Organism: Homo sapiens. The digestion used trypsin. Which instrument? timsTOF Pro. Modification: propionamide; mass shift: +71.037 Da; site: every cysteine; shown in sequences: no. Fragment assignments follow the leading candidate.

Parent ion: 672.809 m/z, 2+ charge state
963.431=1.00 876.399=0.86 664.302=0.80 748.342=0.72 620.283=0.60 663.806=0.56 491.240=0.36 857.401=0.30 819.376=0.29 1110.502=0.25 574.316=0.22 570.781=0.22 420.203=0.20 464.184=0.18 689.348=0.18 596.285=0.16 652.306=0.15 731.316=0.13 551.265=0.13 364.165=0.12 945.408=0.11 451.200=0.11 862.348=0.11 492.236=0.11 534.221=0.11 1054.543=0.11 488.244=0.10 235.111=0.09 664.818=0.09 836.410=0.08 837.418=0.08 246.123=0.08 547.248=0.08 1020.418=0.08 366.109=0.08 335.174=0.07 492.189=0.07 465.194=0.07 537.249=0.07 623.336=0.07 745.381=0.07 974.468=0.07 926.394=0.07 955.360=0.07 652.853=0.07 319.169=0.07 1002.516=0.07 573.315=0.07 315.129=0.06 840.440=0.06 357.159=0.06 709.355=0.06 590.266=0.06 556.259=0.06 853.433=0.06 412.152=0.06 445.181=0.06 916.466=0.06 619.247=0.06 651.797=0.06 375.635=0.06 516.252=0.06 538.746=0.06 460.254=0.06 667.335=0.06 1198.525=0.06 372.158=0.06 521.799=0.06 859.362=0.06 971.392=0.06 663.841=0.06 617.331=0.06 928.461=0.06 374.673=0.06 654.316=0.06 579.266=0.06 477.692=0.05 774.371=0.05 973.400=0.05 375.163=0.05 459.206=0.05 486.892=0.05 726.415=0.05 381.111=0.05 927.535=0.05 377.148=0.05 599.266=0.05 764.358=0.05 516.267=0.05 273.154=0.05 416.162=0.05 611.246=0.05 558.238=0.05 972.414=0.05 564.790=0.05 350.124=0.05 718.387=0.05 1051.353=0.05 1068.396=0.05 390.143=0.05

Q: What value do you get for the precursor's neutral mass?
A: Neutral mass = 2 × (m/z − 1.00728) = 1343.603 Da.

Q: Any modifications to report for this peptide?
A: No, none.

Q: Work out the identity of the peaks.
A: 235.111 = b2+; 364.165 = b3-H2O+; 374.673 = y6++; 420.203 = y3+; 451.200 = b4-H2O+; 491.240 = y4+; 590.266 = y11-H2O++; 599.266 = y11++; 620.283 = y5+; 663.806 = parent-H2O++; 664.302 = parent-H2O++ isotope; 731.316 = y6-NH3+; 748.342 = y6+; 819.376 = y7+; 859.362 = y8-NH3+; 876.399 = y8+; 963.431 = y9+; 1110.502 = y10+

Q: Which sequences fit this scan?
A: FSFSGAQEACAR (prob. 0.99)

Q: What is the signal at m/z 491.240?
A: The identity of the m/z 491.240 peak is y4+: the last 4 residues (ACAR), charge 1+.

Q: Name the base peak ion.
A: The peak at m/z 963.431 comes from y9+, that is, the last 9 residues (SGAQEACAR), charge 1+.

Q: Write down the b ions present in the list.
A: b2.